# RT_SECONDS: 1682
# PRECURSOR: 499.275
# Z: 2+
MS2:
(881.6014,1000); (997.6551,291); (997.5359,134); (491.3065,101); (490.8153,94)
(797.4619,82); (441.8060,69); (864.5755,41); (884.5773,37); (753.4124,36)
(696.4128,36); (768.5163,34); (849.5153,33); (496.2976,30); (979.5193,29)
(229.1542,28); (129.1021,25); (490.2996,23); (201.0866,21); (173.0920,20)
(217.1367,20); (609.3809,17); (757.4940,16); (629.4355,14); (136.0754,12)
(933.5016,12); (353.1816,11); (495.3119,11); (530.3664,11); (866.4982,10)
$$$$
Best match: AETSLAHRL
Match confidence: strong, 90%
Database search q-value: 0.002; Protein match: Histone deacetylase 4 (HDAC4, P56524); Location: 325-333; Protein's organism: Homo sapiens; Precursor neutral mass: 996.535 Da
What each peak is: y4 at 496.2976, y5 at 609.3809, y6 at 696.4128, y7 at 797.4619, b2 at 201.0866, a2 at 173.0920, precursor at 997.5359

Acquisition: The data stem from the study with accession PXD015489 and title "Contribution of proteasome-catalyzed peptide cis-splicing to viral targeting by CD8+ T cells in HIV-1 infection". Source organism: Homo sapiens. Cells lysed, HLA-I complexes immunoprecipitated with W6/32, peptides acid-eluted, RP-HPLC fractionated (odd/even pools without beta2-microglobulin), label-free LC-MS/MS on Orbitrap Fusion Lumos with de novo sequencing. Conditions of this sample: strain: C8166; material: T cell line cells; treatment: HIV-1 IIIB infection; extract: HLA class I-bound peptides (W6/32 immunoprecipitation). No protease was used to prepare these peptides. Acquisition was done on Orbitrap Fusion Lumos.